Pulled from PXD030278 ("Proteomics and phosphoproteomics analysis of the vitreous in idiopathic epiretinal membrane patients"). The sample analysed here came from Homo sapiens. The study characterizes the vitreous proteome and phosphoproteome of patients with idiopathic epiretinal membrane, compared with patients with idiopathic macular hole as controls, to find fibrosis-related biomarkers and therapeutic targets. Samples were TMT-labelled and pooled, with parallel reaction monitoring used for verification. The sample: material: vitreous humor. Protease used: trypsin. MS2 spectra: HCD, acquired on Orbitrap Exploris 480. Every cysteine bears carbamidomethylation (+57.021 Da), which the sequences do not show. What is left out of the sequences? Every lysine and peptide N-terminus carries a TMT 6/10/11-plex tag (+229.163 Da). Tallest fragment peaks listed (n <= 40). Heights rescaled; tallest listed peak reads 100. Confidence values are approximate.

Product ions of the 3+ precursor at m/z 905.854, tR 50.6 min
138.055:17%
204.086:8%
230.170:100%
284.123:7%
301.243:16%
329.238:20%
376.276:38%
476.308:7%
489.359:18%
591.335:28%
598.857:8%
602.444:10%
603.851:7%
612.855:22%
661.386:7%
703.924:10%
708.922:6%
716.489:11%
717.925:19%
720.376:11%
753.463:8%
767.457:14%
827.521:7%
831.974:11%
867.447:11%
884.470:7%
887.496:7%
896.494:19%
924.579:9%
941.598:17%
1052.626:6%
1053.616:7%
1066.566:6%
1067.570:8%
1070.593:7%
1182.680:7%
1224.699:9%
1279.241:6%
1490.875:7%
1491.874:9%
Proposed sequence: VFDEFKPLVEEPQ[-17.0265]NLIK
Assignment confidence: medium
Other candidates: none
Assigned peaks: 230.170 [cleaved tag], 301.243 [a1+], 329.238 [b1+], 376.276 [y1+], 476.308 [b2+], 489.359 [y2+], 591.335 [b3+], 602.444 [y3+], 603.851 [b6-H2O++], 612.855 [b6++], 661.386 [b7++], 708.922 [b8-H2O++], 716.489 [y4+], 717.925 [b8++], 720.376 [b4+], 767.457 [b9++], 827.521 [y5+], 831.974 [b10++], 867.447 [b5+], 887.496 [b11-H2O++], 896.494 [b11++], 924.579 [y6+], 1053.616 [y7+], 1224.699 [b6+], 1491.874 [y11+]